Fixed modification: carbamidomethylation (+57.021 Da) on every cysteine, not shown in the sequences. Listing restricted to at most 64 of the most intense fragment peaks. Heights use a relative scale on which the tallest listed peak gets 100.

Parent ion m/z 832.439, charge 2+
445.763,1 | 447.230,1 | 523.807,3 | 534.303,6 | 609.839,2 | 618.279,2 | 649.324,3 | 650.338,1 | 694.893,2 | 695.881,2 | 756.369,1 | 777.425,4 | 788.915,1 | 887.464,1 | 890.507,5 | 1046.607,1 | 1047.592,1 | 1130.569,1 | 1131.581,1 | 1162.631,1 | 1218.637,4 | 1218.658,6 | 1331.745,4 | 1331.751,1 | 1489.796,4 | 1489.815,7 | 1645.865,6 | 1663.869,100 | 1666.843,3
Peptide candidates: {"SSTGLGDGVIKDYVPR": "confident"}
Chemical formula: C72H118N20O25 | Monoisotopic mass: 1662.8577 Da | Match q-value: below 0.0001 | From protein: Gliding motility protein GldN (gldN, A0A3M7LAE5) | Residues: 271-286 | Precursor neutral mass: 1662.863 Da | Order not fixed by the main ion series: G6-D7, G8-V9, Y13-R16
Interpreted peaks: y9^2+ (523.807), y4 (534.303), y11^2+ (609.839), b7 (618.279), y5 (649.324), y13^2+ (694.893), y6 (777.425), y15^2+ (788.915), b10 (887.464), y7 (890.507), y9 (1046.607), b12 (1130.569), b12 iso1 (1131.581), y11 (1218.637), y12 (1331.745), y14 (1489.796), precursor (1663.869)

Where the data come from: Sampled organism(s): Chryseobacterium nematophagum. Conditions of this sample: material: culture supernatant (secreted proteins); time: overnight culture; extract: TCA precipitation. The digest was prepared with trypsin. Acquisition was done on timsTOF HT.